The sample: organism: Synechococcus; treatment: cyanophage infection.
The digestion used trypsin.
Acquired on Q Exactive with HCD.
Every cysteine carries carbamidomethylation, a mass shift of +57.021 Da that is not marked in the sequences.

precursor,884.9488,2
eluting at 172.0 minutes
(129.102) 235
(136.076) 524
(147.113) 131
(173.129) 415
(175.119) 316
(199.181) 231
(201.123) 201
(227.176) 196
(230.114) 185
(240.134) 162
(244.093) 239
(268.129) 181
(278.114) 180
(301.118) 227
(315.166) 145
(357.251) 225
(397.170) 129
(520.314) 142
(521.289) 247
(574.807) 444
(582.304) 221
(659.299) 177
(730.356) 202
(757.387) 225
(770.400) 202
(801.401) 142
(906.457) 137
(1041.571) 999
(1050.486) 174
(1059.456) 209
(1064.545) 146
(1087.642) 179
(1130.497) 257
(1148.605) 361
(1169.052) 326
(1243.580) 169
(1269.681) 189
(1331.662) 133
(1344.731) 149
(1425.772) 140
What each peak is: 175.12 y1, 659.30 y5, 1059.46 y9, 1130.50 y10, 1243.58 y11, 201.12 a2
Proposed sequence: VELALLAAEEAPEEER (fairly high)
Chemical formula: C76H125N19O29 | Monoisotopic mass: 1767.8891 Da | Precursor error: -3.4 ppm | Bonds covered: 5 of 15 | Neutral mass: 1767.883 Da